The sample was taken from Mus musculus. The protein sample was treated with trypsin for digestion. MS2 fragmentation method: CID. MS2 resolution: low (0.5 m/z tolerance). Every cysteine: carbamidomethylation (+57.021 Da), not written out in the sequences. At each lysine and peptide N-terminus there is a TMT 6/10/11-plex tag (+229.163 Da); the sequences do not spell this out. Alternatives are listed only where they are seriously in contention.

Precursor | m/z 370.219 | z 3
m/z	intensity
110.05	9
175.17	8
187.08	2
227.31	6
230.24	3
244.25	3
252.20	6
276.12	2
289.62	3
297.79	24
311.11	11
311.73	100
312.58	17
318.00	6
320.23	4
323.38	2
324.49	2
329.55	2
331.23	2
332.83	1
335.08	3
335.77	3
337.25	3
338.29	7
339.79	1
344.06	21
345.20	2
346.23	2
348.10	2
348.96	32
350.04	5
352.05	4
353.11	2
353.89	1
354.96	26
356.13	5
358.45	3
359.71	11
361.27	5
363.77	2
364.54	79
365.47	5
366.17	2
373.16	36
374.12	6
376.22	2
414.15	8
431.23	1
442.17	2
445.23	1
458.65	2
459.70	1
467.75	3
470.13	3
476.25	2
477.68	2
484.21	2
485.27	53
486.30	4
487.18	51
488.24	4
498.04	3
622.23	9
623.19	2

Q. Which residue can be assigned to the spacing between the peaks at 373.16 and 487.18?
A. Difference 114.02, in line with asparagine (N) (residue mass 114.04).

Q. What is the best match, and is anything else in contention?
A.
1) IAAHNPTR (confidence 99%)

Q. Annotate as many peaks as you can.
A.
110.05,imm. H
175.17,y1
244.25,y4^2
311.73,b4^2
348.10,y6^2
359.71,b5-H2O^2
364.54,prec-H2O^3
373.16,y3
374.12,y3 M+1
414.15,b2
467.75,b7^2
485.27,b3
486.30,b3 M+1
487.18,y4
488.24,y4 M+1
622.23,b4
623.19,b4 M+1